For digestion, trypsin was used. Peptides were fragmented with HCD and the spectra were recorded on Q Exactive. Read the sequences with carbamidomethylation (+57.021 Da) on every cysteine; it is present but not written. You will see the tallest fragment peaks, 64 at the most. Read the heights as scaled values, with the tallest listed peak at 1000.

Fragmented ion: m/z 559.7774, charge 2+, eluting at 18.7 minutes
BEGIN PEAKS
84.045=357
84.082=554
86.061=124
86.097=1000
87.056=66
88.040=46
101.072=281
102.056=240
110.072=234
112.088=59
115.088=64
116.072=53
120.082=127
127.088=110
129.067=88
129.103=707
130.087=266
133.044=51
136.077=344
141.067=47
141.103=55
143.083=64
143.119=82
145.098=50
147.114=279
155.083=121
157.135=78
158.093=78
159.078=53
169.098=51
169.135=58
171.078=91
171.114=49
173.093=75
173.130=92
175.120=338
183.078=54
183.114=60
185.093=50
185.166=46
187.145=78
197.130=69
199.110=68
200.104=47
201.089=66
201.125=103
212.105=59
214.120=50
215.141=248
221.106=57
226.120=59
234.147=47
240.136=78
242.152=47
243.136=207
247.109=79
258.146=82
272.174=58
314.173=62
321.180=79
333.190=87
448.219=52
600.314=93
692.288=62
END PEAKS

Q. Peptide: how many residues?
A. Length: 10 residues.

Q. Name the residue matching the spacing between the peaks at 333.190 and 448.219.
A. The spacing comes out at 115.029. That corresponds to aspartate (D), residue mass 115.027.

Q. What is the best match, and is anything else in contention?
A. LEAIEDDSAR [0.99]

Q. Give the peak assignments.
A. 84.045 immonium E-18, 86.097 immonium L/I, 88.040 immonium D, 102.056 immonium E, 112.088 immonium R-17, 158.093 y1-17, 175.120 y1, 215.141 a2, 243.136 b2, 314.173 b3, 333.190 y3, 448.219 y4, 692.288 y6

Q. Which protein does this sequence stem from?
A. Ubiquitin carboxyl-terminal hydrolase (Usp14, Q5U2N2, Rattus norvegicus), residues 215 to 224.

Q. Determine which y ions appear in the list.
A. y1, y3, y4 and y6.

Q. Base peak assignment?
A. The signal at m/z 86.097 corresponds to immonium L/I, namely the immonium ion of leucine or isoleucine.